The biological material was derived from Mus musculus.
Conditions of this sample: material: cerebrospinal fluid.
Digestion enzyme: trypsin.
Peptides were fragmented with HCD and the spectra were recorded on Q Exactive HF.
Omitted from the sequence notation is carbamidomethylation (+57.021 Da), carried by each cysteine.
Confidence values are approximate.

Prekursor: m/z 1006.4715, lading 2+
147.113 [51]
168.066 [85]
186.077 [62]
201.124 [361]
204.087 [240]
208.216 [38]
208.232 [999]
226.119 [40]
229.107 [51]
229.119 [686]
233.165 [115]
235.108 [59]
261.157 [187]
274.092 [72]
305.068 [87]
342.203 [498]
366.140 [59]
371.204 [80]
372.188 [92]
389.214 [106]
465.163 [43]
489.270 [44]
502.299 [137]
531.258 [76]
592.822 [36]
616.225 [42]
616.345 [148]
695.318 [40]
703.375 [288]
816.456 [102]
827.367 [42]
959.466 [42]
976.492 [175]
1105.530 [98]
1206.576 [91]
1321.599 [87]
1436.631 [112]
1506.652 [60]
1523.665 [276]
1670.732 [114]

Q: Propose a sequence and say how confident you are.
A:
- DLLFSDDTECLSNLQNK | 0.99

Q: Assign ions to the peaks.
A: 147.113: y1; 261.157: y2; 389.214: y3; 502.299: y4; 616.345: y5; 703.375: y6; 816.456: y7; 976.492: y8; 1105.530: y9; 1206.576: y10; 1321.599: y11; 1436.631: y12; 1523.665: y13; 1670.732: y14; 229.119: b2; 342.203: b3; 489.270: b4; 371.204: y3-H2O; 372.188: y3-NH3; 959.466: y8-NH3; 201.124: a2; 235.108: int(FS); 465.163: int(FSDD)